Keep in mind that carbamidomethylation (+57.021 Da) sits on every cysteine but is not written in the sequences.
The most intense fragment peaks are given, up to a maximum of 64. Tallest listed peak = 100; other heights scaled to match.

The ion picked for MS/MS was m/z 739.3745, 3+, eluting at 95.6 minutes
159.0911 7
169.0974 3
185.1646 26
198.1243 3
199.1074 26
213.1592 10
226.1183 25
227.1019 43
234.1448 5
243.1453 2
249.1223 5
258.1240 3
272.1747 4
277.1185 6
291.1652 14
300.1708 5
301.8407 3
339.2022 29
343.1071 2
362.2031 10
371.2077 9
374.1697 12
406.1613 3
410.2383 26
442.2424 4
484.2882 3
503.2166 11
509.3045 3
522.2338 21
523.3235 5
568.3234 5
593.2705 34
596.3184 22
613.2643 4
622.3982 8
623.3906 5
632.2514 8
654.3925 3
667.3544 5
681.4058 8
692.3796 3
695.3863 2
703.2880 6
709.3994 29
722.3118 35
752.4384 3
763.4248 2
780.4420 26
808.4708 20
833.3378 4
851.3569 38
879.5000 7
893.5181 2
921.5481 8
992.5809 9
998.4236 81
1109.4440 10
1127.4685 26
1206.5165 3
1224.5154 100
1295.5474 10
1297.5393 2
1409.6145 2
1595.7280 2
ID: VLPQLAWLAPEFEEACAGSK (confident, 99%)
Modifications: only the fixed ones
Chemical formula: C101H154N24O30S
Calculated monoisotopic mass: 2215.0983 Da
Mass error: +1.5 ppm
Intensity explained: 89%
Protein: NAD-dependent epimerase/dehydratase domain-containing protein (SMACR_05176, A0A8S8ZSL4)
Organism: Sordaria macrospora
Residues the ladder does not order: V1-L2, P3-A6, S19-K20
What each peak is:
159.09	Imm-W
169.10	int(AP)
185.16	a2
198.12	int(PQ-28)
199.11	int(PE-28)
213.16	b2
226.12	int(PQ)
227.10	int(PE)
234.14	y2
249.12	int(EF-28)
258.12	int(AW)
272.17	int(WL-28)
277.12	int(EF)
291.17	y3
300.17	int(WL)
339.20	int(LPQ)
362.20	y4
371.21	int(LAW)
374.17	int(PEF)
406.16	int(EFE)
410.24	int(PQLA)
442.24	int(AWLA)
484.29	int(LAWL)
503.22	int(PEFE)
522.23	y5
593.27	y6
596.32	int(PQLAW)
622.40	b6
632.25	int(PEFEE)
703.29	int(PEFEEA)
709.40	int(PQLAWL)
722.31	y7
808.47	b7
833.34	y8-18
851.36	y8
921.55	b8
992.58	b9
998.42	y9
1109.44	y10-18
1127.47	y10
1206.52	y11-18
1224.52	y11
1295.55	y12

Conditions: The sample was prepared from Sordaria macrospora. The digesting enzyme was trypsin.